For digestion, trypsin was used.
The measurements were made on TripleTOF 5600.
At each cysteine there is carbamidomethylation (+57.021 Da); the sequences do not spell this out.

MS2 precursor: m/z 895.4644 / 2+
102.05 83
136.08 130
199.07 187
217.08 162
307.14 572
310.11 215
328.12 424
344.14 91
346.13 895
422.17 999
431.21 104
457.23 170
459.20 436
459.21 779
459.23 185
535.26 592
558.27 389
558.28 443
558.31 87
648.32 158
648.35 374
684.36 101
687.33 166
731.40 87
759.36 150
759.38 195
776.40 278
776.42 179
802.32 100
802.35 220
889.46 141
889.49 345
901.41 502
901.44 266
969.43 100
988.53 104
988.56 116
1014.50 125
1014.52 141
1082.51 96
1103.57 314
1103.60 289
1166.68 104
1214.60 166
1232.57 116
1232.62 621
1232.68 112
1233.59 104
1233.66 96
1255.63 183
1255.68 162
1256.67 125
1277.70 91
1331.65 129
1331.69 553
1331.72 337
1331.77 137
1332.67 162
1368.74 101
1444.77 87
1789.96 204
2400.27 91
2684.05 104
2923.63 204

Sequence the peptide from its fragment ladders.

The precursor has m/z 895.4644 and charge 2+, which gives a neutral mass of 1788.914 Da.

y ladder, read from the C-terminal end, beginning with water plus a proton (19.018):
y2 307.14: +288.12 = tentatively C(+57.02) + K, order unknown
y3 422.17: +115.03 = D
y4 535.26: +113.09 = L/I
y5 648.35: +113.09 = L/I
y6 776.40: +128.05 = Q
y7 889.49: +113.09 = L/I
y8 988.56: +99.07 = V
y9 1103.57: +115.01 = D
y10 1232.62: +129.05 = E
y11 1331.69: +99.07 = V
y12 1444.77: +113.08 = L/I
Subtracting the last y ion from MH+: 345.15 = a gap, left open

b ladder from the N-terminus, baseline proton = 1.007:
b2 217.08: +216.07 = tentatively D + T, or E + S, order unknown
b3 346.13: +129.05 = E
b4 459.21: +113.08 = L/I
b5 558.28: +99.07 = V
b7 802.35: +244.07 = tentatively D + E, or M(+15.99) + P, order unknown
b8 901.41: +99.06 = V
b9 1014.50: +113.09 = L/I
b11 1255.63: +241.13 = tentatively L/I + Q, order unknown

Result: (216.07 Da)ELVEDVLQLLD(288.12 Da), incomplete where a mass is shown. Mass does not tell L from I, so L stands for either.

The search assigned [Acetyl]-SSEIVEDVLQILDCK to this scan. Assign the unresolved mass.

216.07: [Acetyl]-SS, 216.075 by calculation
288.12: C[Carbamidomethyl]K, 288.126 by calculation
Its calculated mass is 1788.882 Da, and the precursor gives 1788.914.

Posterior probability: 90%
Peak labels: y2 = 307.14 | y3 = 422.17 | y4 = 535.26 | y5 = 648.35 | y6 = 776.40 | y7 = 889.49 | y8 = 988.56 | y9 = 1103.57 | y10 = 1232.62 | y11 = 1331.69 | y12 = 1444.77 | b2 = 217.08 | b3 = 346.13 | b4 = 459.21 | b5 = 558.28 | b7 = 802.35 | b8 = 901.41 | b9 = 1014.50 | b11 = 1255.63 | b12 = 1368.74 | y6-NH3 = 759.38 | y10-H2O = 1214.60 | b2-H2O = 199.07 | b3-H2O = 328.12 | a1 = 102.05 | internal IVED = 457.23